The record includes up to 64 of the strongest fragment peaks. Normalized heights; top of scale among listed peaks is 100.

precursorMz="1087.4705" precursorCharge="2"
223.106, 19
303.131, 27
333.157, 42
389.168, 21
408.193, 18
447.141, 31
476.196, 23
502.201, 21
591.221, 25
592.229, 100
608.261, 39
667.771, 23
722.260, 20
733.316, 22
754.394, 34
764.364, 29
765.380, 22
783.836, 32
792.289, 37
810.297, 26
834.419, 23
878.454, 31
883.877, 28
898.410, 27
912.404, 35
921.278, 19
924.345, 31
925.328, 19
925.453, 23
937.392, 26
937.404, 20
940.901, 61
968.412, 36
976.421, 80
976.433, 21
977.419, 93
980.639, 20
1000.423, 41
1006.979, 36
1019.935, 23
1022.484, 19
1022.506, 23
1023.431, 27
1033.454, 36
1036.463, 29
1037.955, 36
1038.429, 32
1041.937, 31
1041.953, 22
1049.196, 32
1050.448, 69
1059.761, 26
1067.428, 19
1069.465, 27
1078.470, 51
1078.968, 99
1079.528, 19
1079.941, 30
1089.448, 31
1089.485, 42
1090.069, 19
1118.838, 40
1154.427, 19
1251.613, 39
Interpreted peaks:
223.106: y2
333.157: y4-H2O
389.168: b4
408.193: y5
476.196: b5
591.221: b6
608.261: y7
764.364: y8
783.836: b16++
883.877: b18++
912.404: b19++
940.901: b20++
976.421: b21++
1078.470: precursor-H2O++
1078.968: precursor-NH3++
Proposed peptides:
1) VSDSSDSMDTGAGSIREAGGAFG 90%
Modifications: none
Chemical formula: C86H136N26O38S
Calculated mass: 2172.9230 Da
Precursor error: +1.6 ppm
Backbone bonds with an ion: 9 of 22
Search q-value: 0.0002
Source protein: ATPase inhibitor, mitochondrial (Atp5if1, O35143)
Protein positions: 26-48
Protein's organism: Mus musculus
Measured neutral mass: 2172.926 Da

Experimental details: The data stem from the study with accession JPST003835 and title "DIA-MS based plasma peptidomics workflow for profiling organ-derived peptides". Sample origin: Mus musculus. Sample details: material: kidney; extract: endogenous peptide extract. Protease treatment was omitted before the peptides were measured. Instrument | timsTOF HT.